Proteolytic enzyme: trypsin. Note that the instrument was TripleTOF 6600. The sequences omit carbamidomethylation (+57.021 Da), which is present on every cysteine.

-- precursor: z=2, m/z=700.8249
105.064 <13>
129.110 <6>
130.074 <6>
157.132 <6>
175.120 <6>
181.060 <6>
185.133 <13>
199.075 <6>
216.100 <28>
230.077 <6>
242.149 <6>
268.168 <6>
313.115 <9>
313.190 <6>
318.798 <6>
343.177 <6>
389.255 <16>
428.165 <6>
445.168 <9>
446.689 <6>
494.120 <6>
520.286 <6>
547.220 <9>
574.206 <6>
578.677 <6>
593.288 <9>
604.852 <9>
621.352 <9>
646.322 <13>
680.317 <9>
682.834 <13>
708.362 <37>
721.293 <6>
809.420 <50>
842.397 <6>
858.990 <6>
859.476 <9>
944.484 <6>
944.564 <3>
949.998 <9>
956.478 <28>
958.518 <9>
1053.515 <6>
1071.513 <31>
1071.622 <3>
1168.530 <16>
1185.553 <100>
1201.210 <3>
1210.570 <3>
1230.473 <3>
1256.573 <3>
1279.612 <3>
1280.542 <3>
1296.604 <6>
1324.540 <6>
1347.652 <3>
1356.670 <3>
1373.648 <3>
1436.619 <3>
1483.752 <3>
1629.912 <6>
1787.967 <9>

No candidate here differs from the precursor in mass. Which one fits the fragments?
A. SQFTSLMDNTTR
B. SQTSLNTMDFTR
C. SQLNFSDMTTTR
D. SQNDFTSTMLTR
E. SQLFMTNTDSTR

D = SQNDFTSTMLTR.

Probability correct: 99%
What each peak is: 175.12: y1; 389.26: y3; 520.29: y4; 708.36: y6; 809.42: y7; 956.48: y8; 1071.51: y9; 1185.55: y10; 593.29: y10++; 216.10: b2; 445.17: b4; 1053.52: y9-H2O; 1168.53: y10-NH3; 1296.60: y11-NH3; 199.08: b2-NH3; 313.12: b3-NH3; 230.08: int ND